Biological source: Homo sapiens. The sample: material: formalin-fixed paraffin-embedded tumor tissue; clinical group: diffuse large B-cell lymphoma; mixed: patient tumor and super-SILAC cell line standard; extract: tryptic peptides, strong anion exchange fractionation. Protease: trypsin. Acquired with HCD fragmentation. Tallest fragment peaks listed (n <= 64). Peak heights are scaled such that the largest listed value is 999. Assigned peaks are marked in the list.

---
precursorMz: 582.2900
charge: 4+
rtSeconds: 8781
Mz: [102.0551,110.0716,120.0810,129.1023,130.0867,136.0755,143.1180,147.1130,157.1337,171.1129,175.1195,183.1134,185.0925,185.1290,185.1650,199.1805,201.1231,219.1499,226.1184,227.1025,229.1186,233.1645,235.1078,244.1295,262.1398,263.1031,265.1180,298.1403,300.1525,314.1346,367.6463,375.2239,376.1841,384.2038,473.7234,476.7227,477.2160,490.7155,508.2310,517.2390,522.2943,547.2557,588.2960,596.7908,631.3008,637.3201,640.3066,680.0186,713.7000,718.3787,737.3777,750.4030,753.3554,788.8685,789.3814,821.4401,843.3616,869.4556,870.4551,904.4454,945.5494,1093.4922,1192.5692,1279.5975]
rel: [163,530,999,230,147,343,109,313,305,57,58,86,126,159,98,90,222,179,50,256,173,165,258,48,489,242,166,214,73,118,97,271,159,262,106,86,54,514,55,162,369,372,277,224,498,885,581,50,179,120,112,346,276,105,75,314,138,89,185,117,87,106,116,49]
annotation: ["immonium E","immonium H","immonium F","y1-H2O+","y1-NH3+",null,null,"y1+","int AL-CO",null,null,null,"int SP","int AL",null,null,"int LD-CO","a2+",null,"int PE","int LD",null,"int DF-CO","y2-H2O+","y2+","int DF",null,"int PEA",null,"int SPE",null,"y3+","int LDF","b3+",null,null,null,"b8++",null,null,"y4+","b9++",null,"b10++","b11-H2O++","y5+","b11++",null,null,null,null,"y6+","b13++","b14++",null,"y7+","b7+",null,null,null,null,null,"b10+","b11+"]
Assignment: FVHSEN[+0.9840]QHLVSPEALDFLDK - moderate, 65%; or FVHSENQ[+0.9840]HLVSPEALDFLDK - very low, 35%
Same sequence; the site is what is uncertain.
Precursor neutral mass: 2325.131 Da